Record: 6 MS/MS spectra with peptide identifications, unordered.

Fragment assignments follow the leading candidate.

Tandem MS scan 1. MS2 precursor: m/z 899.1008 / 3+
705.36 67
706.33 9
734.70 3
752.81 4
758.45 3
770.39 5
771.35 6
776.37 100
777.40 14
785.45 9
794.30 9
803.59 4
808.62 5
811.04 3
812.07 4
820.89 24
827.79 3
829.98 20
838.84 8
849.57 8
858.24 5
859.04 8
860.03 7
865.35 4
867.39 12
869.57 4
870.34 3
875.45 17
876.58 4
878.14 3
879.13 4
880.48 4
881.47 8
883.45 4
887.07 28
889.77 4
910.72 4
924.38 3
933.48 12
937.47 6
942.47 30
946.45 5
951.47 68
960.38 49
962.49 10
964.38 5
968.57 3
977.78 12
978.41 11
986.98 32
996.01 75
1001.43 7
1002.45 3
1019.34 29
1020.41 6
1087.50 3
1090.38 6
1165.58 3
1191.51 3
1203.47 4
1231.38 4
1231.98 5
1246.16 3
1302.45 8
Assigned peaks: y7 at 705.36, y7 13C at 706.33, b13++ at 752.81, y8 at 776.37, y8 13C at 777.40, b14-H2O++ at 794.30, b15-H2O++ at 829.98, b15++ at 838.84, b16++ at 867.39, y9 at 875.45, y9 13C at 876.58, b18-H2O++ at 951.47, b18++ at 960.38, y10 at 962.49, b19-H2O++ at 986.98, b19++ at 996.01, y13 at 1191.51, b10 at 1203.47, b11 at 1302.45
Proposed peptides:
#1 TDETNEREEVVTTTAGSVAPSSTVSK (prob. 90%)

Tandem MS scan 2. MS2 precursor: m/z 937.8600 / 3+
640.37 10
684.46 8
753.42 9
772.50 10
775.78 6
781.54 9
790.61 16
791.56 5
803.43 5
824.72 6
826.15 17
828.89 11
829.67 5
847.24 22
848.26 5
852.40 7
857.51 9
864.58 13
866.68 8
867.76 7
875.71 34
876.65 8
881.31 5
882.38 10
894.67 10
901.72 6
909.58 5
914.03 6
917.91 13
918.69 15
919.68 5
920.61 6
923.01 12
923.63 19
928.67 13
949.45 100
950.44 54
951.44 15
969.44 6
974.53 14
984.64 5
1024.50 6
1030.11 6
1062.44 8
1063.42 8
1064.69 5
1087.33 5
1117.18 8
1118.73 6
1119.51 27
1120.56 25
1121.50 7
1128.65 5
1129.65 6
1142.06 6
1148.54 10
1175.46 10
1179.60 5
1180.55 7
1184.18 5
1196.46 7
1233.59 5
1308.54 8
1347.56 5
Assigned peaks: y6 at 640.37, b6 at 684.46, y7 at 753.42, b7 at 781.54, b14++ at 790.61, b15++ at 847.24, y8 at 852.40, b16++ at 875.71, b8 at 894.67, y9 at 949.45, y9 13C at 950.44, b19++ at 1030.11, y20++ at 1064.69, y11 at 1119.51
Proposed peptides:
#1 IVTLKEPIKAEIEDLGIPVLSGDAYK (prob. 90%)

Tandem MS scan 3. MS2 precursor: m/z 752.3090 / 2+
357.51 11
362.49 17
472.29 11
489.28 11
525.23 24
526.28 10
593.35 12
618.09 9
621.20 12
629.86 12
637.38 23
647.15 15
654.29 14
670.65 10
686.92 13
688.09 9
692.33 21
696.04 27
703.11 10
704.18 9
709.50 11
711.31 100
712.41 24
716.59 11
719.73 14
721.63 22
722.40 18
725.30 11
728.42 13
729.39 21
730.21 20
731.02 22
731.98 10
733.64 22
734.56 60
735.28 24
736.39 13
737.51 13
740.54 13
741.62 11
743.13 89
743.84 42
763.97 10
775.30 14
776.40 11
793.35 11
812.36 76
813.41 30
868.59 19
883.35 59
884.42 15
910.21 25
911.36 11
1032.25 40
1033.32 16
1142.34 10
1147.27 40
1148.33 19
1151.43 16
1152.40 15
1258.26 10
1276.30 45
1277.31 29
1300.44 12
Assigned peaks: b4 at 472.29, y5 at 525.23, y5 13C at 526.28, b5 at 621.20, y6 at 654.29, b6 at 692.33, y7 at 711.31, y7 13C at 712.41, precursor-H2O++ at 743.13, b7-H2O at 775.30, b7 at 793.35, y8 at 812.36, y8 13C at 813.41, y9 at 883.35, y9 13C at 884.42, y10 at 1032.25, y10 13C at 1033.32, b10 at 1142.34, y11 at 1147.27, y11 13C at 1148.33, y12 at 1276.30, y12 13C at 1277.31, b12 at 1300.44
Proposed peptides:
#1 INEDC(mmts)ATGEYSAGK (prob. 99%)

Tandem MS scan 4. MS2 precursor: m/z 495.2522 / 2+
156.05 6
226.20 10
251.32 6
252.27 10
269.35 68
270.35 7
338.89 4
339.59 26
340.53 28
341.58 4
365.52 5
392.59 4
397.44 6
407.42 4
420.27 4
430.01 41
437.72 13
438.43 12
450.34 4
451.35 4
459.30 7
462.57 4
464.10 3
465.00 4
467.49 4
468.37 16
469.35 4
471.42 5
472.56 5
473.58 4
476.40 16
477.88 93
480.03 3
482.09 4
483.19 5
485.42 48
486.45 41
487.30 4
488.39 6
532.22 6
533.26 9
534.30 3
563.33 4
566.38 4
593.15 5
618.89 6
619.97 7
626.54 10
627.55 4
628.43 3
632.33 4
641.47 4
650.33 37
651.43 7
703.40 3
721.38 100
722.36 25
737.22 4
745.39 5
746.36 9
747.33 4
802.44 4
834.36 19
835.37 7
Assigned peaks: y1 at 156.05, y2 or b2 at 269.35, y8++ at 430.01, y6 at 650.33, y6 13C at 651.43, y7 or b7 at 721.38, b8 at 834.36, b8 13C at 835.37
Proposed peptides:
#1 MHAGVPQLH (prob. 99%)

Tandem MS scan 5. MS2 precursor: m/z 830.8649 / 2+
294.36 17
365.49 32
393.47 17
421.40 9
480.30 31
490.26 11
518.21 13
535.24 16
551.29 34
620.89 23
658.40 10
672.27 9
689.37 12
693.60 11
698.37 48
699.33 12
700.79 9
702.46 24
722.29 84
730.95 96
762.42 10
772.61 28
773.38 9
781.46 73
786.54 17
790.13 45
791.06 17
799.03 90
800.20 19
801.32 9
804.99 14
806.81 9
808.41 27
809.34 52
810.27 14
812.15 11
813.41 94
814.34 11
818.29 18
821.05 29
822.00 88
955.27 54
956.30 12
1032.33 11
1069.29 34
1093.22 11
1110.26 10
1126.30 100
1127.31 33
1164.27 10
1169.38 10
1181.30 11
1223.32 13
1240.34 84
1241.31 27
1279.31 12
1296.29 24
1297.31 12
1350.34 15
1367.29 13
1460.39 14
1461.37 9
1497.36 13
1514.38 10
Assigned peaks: y4 at 480.30, b5-NH3 at 518.21, b5 or y9++ at 535.24, y5 at 551.29, y11++ at 620.89, y6 at 698.37, y6 13C at 699.33, y12++ at 702.46, y13++ at 730.95, y14++ at 781.46, b8-NH3 at 818.29, precursor-H2O++ at 822.00, y8 at 955.27, y8 13C at 956.30, y9 at 1069.29, b10-NH3 at 1093.22, b10 at 1110.26, y10 at 1126.30, y10 13C at 1127.31, b11-NH3 at 1164.27, b11 at 1181.30, y11-NH3 at 1223.32, y11 at 1240.34, y11 13C at 1241.31, b12-NH3 at 1279.31, b12 at 1296.29, b12 13C at 1297.31, b13-NH3 at 1350.34, b13 at 1367.29, y13 at 1460.39, y13 13C at 1461.37, b14-NH3 at 1497.36, b14 at 1514.38
Proposed peptides:
#1 VTGYNGNEQM(ox)ADAFK (prob. 99%)

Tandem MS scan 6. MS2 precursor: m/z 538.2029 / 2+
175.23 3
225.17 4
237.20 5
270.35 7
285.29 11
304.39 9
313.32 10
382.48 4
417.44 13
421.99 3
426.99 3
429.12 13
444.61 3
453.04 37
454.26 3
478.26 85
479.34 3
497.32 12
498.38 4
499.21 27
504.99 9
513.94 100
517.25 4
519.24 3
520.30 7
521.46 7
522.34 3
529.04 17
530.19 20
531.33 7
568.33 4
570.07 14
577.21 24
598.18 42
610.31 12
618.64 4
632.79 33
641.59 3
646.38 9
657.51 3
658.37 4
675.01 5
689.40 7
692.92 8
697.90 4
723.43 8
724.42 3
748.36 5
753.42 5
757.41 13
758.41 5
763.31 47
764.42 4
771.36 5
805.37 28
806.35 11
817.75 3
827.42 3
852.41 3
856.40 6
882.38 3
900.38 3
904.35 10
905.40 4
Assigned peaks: y1 at 175.23, b2 at 313.32, y4 at 478.26, y4 13C at 479.34, b3 at 499.21, precursor-H2O++ at 529.04, y5 at 577.21, b4 at 598.18, y6 at 763.31, y6 13C at 764.42
Proposed peptides:
#1 YC(mmts)WVPC(mmts)GR (prob. 95%)

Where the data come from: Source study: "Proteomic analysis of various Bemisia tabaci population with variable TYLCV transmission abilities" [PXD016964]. The biological material was derived from Bemisia tabaci. Whole-body proteomes of nine laboratory-reared whitefly populations from two cryptic species (MEAM1 and MED) differing in their ability to transmit Tomato yellow leaf curl virus were compared. The aim was to find insect and bacterial symbiont proteins associated with efficient virus transmission, with three biological and three technical replicates per population. Sample details: material: whole adult insects; medium: cotton seedlings. Protease used: trypsin. MS/MS acquired on LTQ Orbitrap Velos. Fragment m/z values are accurate only to about 0.5.